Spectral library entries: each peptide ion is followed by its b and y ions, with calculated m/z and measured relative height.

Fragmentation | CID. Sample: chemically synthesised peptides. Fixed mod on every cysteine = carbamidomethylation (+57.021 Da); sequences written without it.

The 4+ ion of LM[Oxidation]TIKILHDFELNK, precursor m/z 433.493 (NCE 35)
131.081 / 1 (y2++)
147.113 / 5 (y1)
187.624 / 5 (y3++)
252.145 / 1 (y4++)
261.127 / 19 (b2)
261.156 / 19 (y2)
301.484 / 2 (y7+++)
302.180 / 5 (b5++)
339.178 / 3 (y8+++)
358.722 / 3 (b6++)
361.207 / 55 (b9+++)
362.174 / 13 (b3)
374.240 / 35 (y3)
376.873 / 39 (y9+++)
383.193 / 11 (y6++)
410.230 / 14 (b10+++)
415.264 / 18 (b7++)
419.571 / 19 (y10+++)
451.722 / 20 (y7++)
457.266 / 15 (y11+++)
475.258 / 17 (b4)
483.794 / 12 (b8++)
490.949 / 100 (y12+++)
503.282 / 49 (y4)
508.264 / 34 (y8++)
541.307 / 40 (b9++)
564.806 / 35 (y9++)
603.353 / 5 (b5)
614.842 / 7 (b10++)
628.854 / 19 (y10++)
650.351 / 24 (y5)
679.363 / 35 (b11++)
685.396 / 6 (y11++)
716.438 / 3 (b6)
735.905 / 20 (b12++)
735.919 / 20 (y12++)
765.378 / 18 (y6)
792.926 / 1 (b13++)
809.437 / 1 (y13++)
829.522 / 2 (b7)
902.437 / 2 (y7)
966.581 / 1 (b8)
1015.521 / 1 (y8)
1081.607 / 1 (b9)
1128.605 / 1 (y9)
1228.676 / 1 (b10)
1256.700 / 1 (y10)

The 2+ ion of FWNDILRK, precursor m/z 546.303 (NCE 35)
265.195 / 1 (y4++)
303.214 / 7 (y2)
334.155 / 33 (b2)
379.730 / 8 (y6++)
416.298 / 15 (y3)
448.198 / 4 (b3)
472.769 / 33 (y7++)
473.251 / 33 (b7++)
529.382 / 38 (y4)
563.225 / 14 (b4)
644.409 / 20 (y5)
676.309 / 4 (b5)
758.452 / 100 (y6)
789.393 / 1 (b6)
944.531 / 5 (y7)
945.494 / 18 (b7)

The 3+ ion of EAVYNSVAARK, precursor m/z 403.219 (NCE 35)
147.113 / 1 (y1)
187.629 / 1 (y3++)
201.087 / 1 (b2)
223.148 / 1 (y4++)
272.682 / 1 (y5++)
300.155 / 1 (b3)
316.198 / 6 (y6++)
373.219 / 25 (y7++)
374.251 / 1 (y3)
445.288 / 5 (y4)
454.751 / 100 (y8++)
463.219 / 1 (b4)
504.285 / 13 (y9++)
531.272 / 1 (b10++)
539.804 / 1 (y10++)
544.357 / 1 (y5)
577.262 / 1 (b5)
631.389 / 1 (y6)
664.294 / 1 (b6)
745.432 / 1 (y7)
763.362 / 1 (b7)

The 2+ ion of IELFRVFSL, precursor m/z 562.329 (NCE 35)
219.134 / 29 (y2)
243.134 / 50 (b2)
311.190 / 1 (y5++)
330.197 / 1 (b5++)
356.218 / 13 (b3)
366.202 / 9 (y3)
379.732 / 1 (b6++)
441.266 / 11 (y7++)
453.266 / 7 (b7++)
465.271 / 6 (y4)
496.782 / 45 (b8++)
503.286 / 8 (b4)
505.787 / 4 (y8++)
621.372 / 13 (y5)
659.388 / 10 (b5)
758.456 / 22 (b6)
768.440 / 32 (y6)
881.524 / 100 (y7)
905.524 / 57 (b7)
992.556 / 12 (b8)
1010.567 / 7 (y8)

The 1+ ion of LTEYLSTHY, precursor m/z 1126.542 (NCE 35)
319.140 / 8 (y2)
344.182 / 1 (b3)
420.188 / 17 (y3)
507.220 / 48 (y4)
507.245 / 48 (b4)
620.304 / 36 (y5)
620.329 / 36 (b5)
707.361 / 3 (b6)
783.367 / 46 (y6)
808.409 / 7 (b7)
912.410 / 17 (y7)
945.468 / 100 (b8)
1013.457 / 6 (y8)

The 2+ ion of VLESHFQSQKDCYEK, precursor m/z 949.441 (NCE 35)
276.155 / 4 (y2)
342.202 / 3 (b3)
421.214 / 1 (b7++)
429.234 / 5 (b4)
439.219 / 12 (y3)
529.235 / 1 (y8++)
566.293 / 22 (b5)
592.807 / 3 (b10++)
593.264 / 1 (y9++)
599.249 / 75 (y4)
650.320 / 6 (b11++)
666.798 / 5 (y10++)
713.362 / 47 (b6)
714.276 / 54 (y5)
730.335 / 12 (b12++)
735.328 / 31 (y11++)
778.844 / 100 (y12++)
811.867 / 11 (b13++)
841.420 / 53 (b7)
842.371 / 37 (y6)
843.365 / 45 (y13++)
876.388 / 62 (b14++)
899.907 / 16 (y14++)
928.452 / 16 (b8)
970.430 / 9 (y7)
1056.511 / 37 (b9)
1057.462 / 68 (y8)
1184.606 / 34 (b10)
1185.521 / 43 (y9)
1299.633 / 54 (b11)
1332.589 / 87 (y10)
1459.663 / 11 (b12)
1469.648 / 17 (y11)
1556.680 / 6 (y12)
1622.727 / 10 (b13)
1685.722 / 2 (y13)
1751.769 / 3 (b14)

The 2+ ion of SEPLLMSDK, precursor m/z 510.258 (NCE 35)
147.113 / 1 (y1)
217.082 / 26 (b2)
262.140 / 1 (y2)
297.152 / 1 (y5++)
314.135 / 1 (b3)
349.172 / 3 (y3)
402.220 / 100 (y7++)
427.219 / 1 (b4)
480.212 / 5 (y4)
540.303 / 3 (b5)
593.296 / 3 (y5)
671.343 / 3 (b6)
706.380 / 1 (y6)
758.375 / 1 (b7)
803.433 / 86 (y7)
873.402 / 1 (b8)

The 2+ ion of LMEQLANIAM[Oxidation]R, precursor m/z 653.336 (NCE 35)
245.132 / 7 (b2)
322.154 / 19 (y2)
346.181 / 1 (y6++)
374.174 / 8 (b3)
393.191 / 61 (y3)
402.723 / 3 (y7++)
466.753 / 3 (y8++)
502.233 / 15 (b4)
506.276 / 27 (y4)
531.274 / 21 (y9++)
596.794 / 6 (y10++)
615.317 / 44 (b5)
620.318 / 75 (y5)
686.354 / 30 (b6)
691.356 / 100 (y6)
800.397 / 10 (b7)
804.440 / 37 (y7)
913.481 / 32 (b8)
932.498 / 25 (y8)
984.518 / 13 (b9)
1061.541 / 20 (y9)
1131.554 / 11 (b10)
1192.581 / 1 (y10)

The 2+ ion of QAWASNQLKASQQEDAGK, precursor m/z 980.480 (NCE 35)
275.171 / 6 (y3)
386.182 / 7 (b3)
390.198 / 15 (y4)
457.219 / 3 (b4)
467.217 / 1 (y9++)
514.270 / 2 (b9++)
519.241 / 13 (y5)
531.265 / 1 (y10++)
544.251 / 4 (b5)
587.807 / 4 (y11++)
593.304 / 1 (b11++)
647.299 / 13 (y6)
657.333 / 1 (b12++)
658.294 / 3 (b6)
708.857 / 7 (y13++)
721.363 / 2 (b13++)
752.374 / 21 (y14++)
775.358 / 10 (y7)
786.353 / 6 (b7)
787.892 / 19 (y15++)
843.398 / 3 (b15++)
862.390 / 62 (y8)
878.916 / 4 (b16++)
880.932 / 86 (y16++)
899.437 / 17 (b8)
907.427 / 15 (b17++)
916.450 / 20 (y17++)
933.427 / 100 (y9)
1027.532 / 7 (b9)
1061.522 / 60 (y10)
1098.569 / 12 (b10)
1174.606 / 33 (y11)
1185.601 / 10 (b11)
1302.665 / 9 (y12)
1313.660 / 9 (b12)
1416.708 / 11 (y13)
1441.718 / 4 (b13)
1503.740 / 24 (y14)
1570.761 / 8 (b14)
1574.777 / 13 (y15)
1685.788 / 23 (b15)
1756.825 / 3 (b16)
1760.856 / 2 (y16)
1813.846 / 1 (b17)
1831.893 / 1 (y17)

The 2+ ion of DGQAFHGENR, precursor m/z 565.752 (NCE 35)
173.056 / 1 (b2)
175.119 / 30 (y1)
289.162 / 13 (y2)
301.114 / 13 (b3)
357.154 / 1 (b7++)
372.151 / 14 (b4)
380.180 / 3 (y6++)
415.699 / 20 (y7++)
418.204 / 5 (y3)
421.675 / 8 (b8++)
475.226 / 52 (y4)
479.728 / 21 (y8++)
508.239 / 100 (y9++)
519.220 / 20 (b5)
612.285 / 54 (y5)
656.279 / 26 (b6)
713.300 / 5 (b7)
759.353 / 38 (y6)
830.390 / 17 (y7)
842.343 / 22 (b8)
956.386 / 48 (b9)
958.449 / 2 (y8)